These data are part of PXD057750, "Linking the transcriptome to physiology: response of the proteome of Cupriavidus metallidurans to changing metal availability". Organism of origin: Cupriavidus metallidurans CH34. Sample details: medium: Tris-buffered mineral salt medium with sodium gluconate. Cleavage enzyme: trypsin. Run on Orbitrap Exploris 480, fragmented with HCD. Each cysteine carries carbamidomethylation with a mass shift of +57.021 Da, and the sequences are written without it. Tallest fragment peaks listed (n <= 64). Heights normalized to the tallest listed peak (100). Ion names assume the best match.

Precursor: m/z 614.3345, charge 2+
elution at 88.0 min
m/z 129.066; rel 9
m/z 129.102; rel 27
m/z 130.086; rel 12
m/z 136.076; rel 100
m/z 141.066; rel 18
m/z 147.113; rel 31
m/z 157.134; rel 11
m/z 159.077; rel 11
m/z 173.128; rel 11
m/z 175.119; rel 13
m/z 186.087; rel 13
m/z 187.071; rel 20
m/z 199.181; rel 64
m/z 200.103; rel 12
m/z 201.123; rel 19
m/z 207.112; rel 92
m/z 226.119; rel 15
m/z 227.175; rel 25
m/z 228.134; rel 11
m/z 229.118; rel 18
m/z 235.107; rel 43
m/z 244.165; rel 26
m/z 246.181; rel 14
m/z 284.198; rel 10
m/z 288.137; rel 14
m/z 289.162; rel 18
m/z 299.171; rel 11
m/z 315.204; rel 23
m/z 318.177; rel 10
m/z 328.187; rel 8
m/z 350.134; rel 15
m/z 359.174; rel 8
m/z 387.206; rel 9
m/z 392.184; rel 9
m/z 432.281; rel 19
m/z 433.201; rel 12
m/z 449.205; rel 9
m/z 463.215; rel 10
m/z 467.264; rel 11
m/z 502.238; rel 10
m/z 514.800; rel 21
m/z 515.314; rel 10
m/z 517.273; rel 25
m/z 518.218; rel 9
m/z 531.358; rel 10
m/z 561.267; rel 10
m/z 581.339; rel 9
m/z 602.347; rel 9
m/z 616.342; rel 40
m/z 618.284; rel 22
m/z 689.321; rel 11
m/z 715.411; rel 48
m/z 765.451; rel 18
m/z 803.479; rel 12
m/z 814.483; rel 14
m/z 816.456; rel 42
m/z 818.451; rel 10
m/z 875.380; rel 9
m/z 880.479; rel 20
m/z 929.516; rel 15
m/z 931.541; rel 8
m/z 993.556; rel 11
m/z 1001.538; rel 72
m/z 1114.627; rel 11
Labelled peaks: 136.076 imm. Y; 207.112 a2; 235.107 b2; 147.113 y1; 129.102 y1-H2O; 880.479 y8; 432.281 y4; 765.451 y7; 350.134 DYA internal; 246.181 y2; 130.086 y1-NH3; 993.556 y9; 463.215 b4; 449.205 DYAV internal; 392.184 YLD internal
Best candidate: AYLDYAVSVVK [0.99]
Mods: none
Formula: C58H90N12O17
Monoisotopic mass: 1226.6547 Da
Precursor mass error: -0.2 ppm
Backbone bonds with an ion: 6 of 10
From protein: DNA topoisomerase 4 subunit A (parC, Q1LKD0)
Measured neutral mass: 1226.654 Da
Probable second peptide in the scan: ILGQTVVVENR, charge 2, m/z 614.36; its peaks: 175.119 y1; 227.175 b2; 284.198 b3; 289.162 y2; 517.273 y4; 616.342 y5; 715.411 y6; 816.456 y7; 1001.538 y9; 1114.627 y10